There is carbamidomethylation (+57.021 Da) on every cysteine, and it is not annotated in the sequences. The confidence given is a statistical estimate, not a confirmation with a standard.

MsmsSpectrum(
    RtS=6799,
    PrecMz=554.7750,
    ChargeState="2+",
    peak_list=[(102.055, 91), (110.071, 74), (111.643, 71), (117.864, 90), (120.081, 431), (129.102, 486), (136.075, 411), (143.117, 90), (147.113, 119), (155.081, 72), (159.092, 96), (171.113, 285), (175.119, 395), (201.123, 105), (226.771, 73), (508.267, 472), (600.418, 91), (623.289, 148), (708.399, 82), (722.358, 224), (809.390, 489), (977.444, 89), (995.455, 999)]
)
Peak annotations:
175.119,y1 +R
508.267,y3 +FW
623.289,y4 +D
722.358,y5 +V
809.390,y6 +S
995.455,y8 +GE
171.113,b2 +IG
977.444,y8-18
143.117,a2
102.055,imm(E)
120.081,imm(F)
159.092,imm(W)
Peptide call: IGESVDFWR - 99%
Monoisotopic mass: 1107.5349 Da
Precursor mass error: +0.5 ppm
Bonds covered: 7 of 8
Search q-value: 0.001
Neutral mass: 1107.535 Da
Residues whose order the peaks leave open: F7-W8

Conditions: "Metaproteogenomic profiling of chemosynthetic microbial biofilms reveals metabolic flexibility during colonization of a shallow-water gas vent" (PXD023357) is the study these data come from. Sample conditions: organism: microbial mat metagenome (Epsilon- and Gammaproteobacteria); material: filamentous microbial biofilm; setting: shallow-water marine gas vent, about 3 m depth; extract: total protein, Laemmli buffer and urea, in-gel trypsin digest; method: label-free nanoLC-MS/MS, C18, Q Exactive HF, data-dependent acquisition. The peptides result from digestion with trypsin.